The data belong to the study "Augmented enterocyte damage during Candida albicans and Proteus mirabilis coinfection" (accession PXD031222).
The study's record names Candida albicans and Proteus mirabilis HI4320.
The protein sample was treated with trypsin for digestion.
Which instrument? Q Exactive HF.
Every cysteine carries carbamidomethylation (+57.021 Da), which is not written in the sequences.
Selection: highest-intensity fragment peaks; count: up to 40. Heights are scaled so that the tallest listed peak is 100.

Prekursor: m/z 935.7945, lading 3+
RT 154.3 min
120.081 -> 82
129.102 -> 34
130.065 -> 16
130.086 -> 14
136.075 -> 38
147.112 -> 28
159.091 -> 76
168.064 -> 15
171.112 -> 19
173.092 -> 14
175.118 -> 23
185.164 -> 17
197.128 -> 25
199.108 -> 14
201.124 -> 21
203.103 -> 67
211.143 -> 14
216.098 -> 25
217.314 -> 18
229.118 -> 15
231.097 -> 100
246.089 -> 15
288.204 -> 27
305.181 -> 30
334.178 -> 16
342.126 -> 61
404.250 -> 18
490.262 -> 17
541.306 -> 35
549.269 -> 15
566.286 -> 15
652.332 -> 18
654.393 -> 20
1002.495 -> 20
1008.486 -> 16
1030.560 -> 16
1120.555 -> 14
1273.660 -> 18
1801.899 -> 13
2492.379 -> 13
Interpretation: TELSQYGILPEDWGGETQFIHVSAK
Certainty: 0.90
PTMs: none; Elemental formula: C127H189N31O41; Precursor mass error: -1.4 ppm; Matched intensity: 70%; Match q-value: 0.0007; Source protein: Translation initiation factor IF-2 (infB, B4F2B9); Residues: 538-562; Precursor neutral mass: 2804.362 Da
What each peak is:
120.081 imm(F)
129.102 y1-H2O
130.086 y1-NH3
136.075 imm(Y)
147.112 y1
159.091 imm(W)
171.112 internal GI
201.124 y2-NH3
203.103 a2
211.143 internal LP
216.098 internal SQ
231.097 b2
305.181 y3
334.178 internal YGI
342.126 internal PED
404.250 y4
490.262 internal TQFI
541.306 y5
654.393 y6
1030.560 y9
1273.660 y12